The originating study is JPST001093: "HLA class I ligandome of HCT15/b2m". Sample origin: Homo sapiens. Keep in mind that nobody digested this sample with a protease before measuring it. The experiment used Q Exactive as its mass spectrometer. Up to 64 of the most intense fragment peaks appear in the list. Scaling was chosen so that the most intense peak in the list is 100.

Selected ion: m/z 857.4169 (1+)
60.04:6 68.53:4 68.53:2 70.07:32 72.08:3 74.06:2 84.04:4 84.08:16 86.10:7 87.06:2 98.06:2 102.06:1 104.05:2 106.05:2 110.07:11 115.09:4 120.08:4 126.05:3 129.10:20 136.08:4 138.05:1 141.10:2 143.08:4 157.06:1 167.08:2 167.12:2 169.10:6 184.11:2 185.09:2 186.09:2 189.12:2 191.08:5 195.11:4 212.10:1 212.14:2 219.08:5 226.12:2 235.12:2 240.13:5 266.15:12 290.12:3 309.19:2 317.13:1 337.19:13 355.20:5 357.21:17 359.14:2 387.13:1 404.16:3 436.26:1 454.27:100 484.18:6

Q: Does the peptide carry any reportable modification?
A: None to report.

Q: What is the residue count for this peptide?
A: 9 residues in total.

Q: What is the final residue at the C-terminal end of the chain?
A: Valine (V).

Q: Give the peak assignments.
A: 189.12 [y2 +AV], 357.21 [y4 +PA], 454.27 [y5 +P], 219.08 [b2 +SM], 290.12 [b3 +A], 404.16 [b4 +N], 387.13 [b4-NH3], 484.18 [b5-NH3], 60.04 [a1], 191.08 [a2], 115.09 [internal AA-CO], 141.10 [internal PA-CO], 143.08 [internal AA], 167.12 [internal PP-CO], 169.10 [internal PA], 184.11 [internal NP-CO], 186.09 [internal AN], 195.11 [internal PP], 212.10 [internal NP], 240.13 [internal PAA], 266.15 [internal PPA], 317.13 [internal MAN], 337.19 [internal PPAA], 70.07 [imm. P], 72.08 [imm. V], 87.06 [imm. N], 104.05 [imm. M]

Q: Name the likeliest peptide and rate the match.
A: SMANPPAAV 98%

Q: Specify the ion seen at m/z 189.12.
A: That's y2 at m/z 189.12, in other words the last 2 residues (AV), charge 1+.

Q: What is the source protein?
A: Cytoplasmic dynein 1 heavy chain 1 (DYNC1H1, Q14204), residues 3309 to 3317.

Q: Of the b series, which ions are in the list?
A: b2, b3 and b4.

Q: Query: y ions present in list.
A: y2, y4 and y5.